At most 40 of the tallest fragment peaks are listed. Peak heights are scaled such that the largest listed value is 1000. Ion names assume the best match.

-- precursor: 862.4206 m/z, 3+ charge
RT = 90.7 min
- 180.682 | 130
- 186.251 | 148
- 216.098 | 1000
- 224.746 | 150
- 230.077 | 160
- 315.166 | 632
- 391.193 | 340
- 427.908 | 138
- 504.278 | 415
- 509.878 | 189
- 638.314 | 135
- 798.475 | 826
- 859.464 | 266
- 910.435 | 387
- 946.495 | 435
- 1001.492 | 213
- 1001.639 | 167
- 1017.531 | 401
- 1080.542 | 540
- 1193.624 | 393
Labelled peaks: 216.10 -> b2+, 230.08 -> internal DN, 315.17 -> b3+, 391.19 -> y3+, 504.28 -> y4+, 859.46 -> y7+, 946.50 -> y8+, 1017.53 -> y9+
Shortlist:
* TNVVIEGHTDNTGTEASNQILSER: fairly confident
Molecular formula: C105H173N33O43; Calculated mass: 2584.2365 Da; Intensity explained: 52%; Protein: OmpA family protein (CT1353, Q8KCR0); Location: 142-165; Order taken from the database: T1-N2, V4-E15, N18-I20, S22-R24

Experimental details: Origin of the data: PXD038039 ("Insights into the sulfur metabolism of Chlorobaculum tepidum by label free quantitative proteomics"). Taxon: Chlorobaculum tepidum TLS. Experimental condition: material: whole cell lysate; time: 40 hours post incubation. Digestion: trypsin. Fragmentation type: HCD.